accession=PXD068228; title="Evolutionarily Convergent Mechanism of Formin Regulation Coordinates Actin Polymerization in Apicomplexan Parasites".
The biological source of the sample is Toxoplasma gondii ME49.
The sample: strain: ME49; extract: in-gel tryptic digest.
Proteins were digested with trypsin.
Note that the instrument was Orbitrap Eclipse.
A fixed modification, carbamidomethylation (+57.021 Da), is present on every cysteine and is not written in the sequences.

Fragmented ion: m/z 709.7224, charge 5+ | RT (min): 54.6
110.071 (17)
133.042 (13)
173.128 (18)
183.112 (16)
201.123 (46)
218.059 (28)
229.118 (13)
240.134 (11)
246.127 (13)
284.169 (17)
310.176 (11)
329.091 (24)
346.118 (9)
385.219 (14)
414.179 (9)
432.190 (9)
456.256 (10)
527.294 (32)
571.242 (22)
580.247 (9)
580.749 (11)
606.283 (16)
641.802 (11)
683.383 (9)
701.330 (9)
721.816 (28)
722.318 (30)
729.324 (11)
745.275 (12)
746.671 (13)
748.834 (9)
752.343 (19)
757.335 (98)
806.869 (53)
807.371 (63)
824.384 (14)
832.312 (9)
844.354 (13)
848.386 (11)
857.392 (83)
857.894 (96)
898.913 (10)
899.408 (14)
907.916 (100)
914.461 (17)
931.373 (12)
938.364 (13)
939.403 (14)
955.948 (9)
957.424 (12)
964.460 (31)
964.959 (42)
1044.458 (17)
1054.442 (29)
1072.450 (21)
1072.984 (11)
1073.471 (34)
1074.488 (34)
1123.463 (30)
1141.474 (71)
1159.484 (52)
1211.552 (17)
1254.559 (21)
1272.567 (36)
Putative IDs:
- EVVNRDEDDSLQGCLTTVACAHCSGSGVAATHK 99%
Mods: only the fixed ones
Elemental formula: C141H230N46O55S3
Monoisotopic mass: 3543.5777 Da
Error: -0.6 ppm
Share of listed intensity explained: 80%
Bonds covered: 21 of 32
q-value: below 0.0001
Protein: Transmembrane protein (TGME49_225330, S8G5S4)
Protein positions: 356-388
Species: Toxoplasma gondii
Stretches of unproven order: E1-V2, V3-D8, H22-C23, S24-S26, G27-V28, H32-K33
Fragment matches:
ion	m/z
immonium H	110.071
immonium C(cam)	133.042
a2	201.123
int. GC	218.059
b2	229.118
y2	284.169
b3-H2O	310.176
int. QGC	346.118
y3	385.219
int. GCLT	432.190
y4	456.256
y5	527.294
b10-H2O^2+	571.242
b10^2+	580.247
b10^2+ iso1	580.749
y12^2+	606.283
y13^2+	641.802
y7	683.383
y14^2+	721.816
y14^2+ iso1	722.318
b13^2+	729.324
y15^2+	757.335
y16^2+	806.869
y16^2+ iso1	807.371
y17-H2O^2+	848.386
y17^2+	857.392
y17^2+ iso1	857.894
y18-H2O^2+	898.913
y18-NH3^2+	899.408
y18^2+	907.916
y10	914.461
y19-NH3^2+	955.948
b8	957.424
y19^2+	964.460
y19^2+ iso1	964.959
a9	1044.458
b9-H2O	1054.442
b9	1072.450
y21^2+	1072.984
b10-H2O	1141.474
b10	1159.484
y12	1211.552
b11-H2O	1254.559
b11	1272.567